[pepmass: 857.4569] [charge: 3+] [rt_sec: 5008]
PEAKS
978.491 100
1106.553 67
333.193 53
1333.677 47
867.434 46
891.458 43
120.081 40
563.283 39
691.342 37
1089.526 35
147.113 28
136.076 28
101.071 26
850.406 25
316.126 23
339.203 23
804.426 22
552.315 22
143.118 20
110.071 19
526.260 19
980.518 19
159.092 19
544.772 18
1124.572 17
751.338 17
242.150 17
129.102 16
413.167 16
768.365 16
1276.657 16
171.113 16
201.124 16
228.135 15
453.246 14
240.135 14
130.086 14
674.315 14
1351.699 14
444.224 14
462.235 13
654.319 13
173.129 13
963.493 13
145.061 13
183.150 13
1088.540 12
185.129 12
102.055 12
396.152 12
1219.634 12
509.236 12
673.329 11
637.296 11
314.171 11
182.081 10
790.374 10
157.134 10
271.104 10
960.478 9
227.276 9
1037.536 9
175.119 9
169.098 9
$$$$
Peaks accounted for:
y1: 147.113
y2: 333.193
y3: 462.235
y4: 563.283
y5: 691.342
y6: 804.426
y7: 891.458
y8: 978.491
y9: 1106.553
y10: 1219.634
y11: 1276.657
y12: 1333.677
b2: 145.061
b4: 316.126
b6: 526.260
b7: 654.319
b8: 768.365
b9: 867.434
b10: 980.518
b11: 1037.536
b12: 1124.572
b15: 1351.699
y1-H2O: 129.102
y1-NH3: 130.086
y3-H2O: 444.224
y5-H2O: 673.329
y5-NH3: 674.315
y8-H2O: 960.478
y9-H2O: 1088.540
y9-NH3: 1089.526
y9-H2O 2+: 544.772
b5-NH3: 396.152
b6-NH3: 509.236
b7-NH3: 637.296
b8-NH3: 751.338
b9-NH3: 850.406
b10-NH3: 963.493
int LG-CO: 143.118
int LG: 171.113
int SL-CO: 173.129
int SL: 201.124
int LGG: 228.135
int LQ: 242.150
int PLQ: 339.203
int NPLQ: 453.246
int PLQNV: 552.315
immonium Q: 101.071
immonium E: 102.055
immonium W: 159.092
Best match: SGGNPLQNVLGSLGGLQSSIQTEWK 0.90
Monoisotopic mass: 2569.3136 Da; Error: +13.7 ppm; Cleavages seen: 21 of 24; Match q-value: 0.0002; Order taken from the database: S1-G2, G3-N4, P5-L6

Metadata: Proteolysis: trypsin. Fragmentation method: HCD.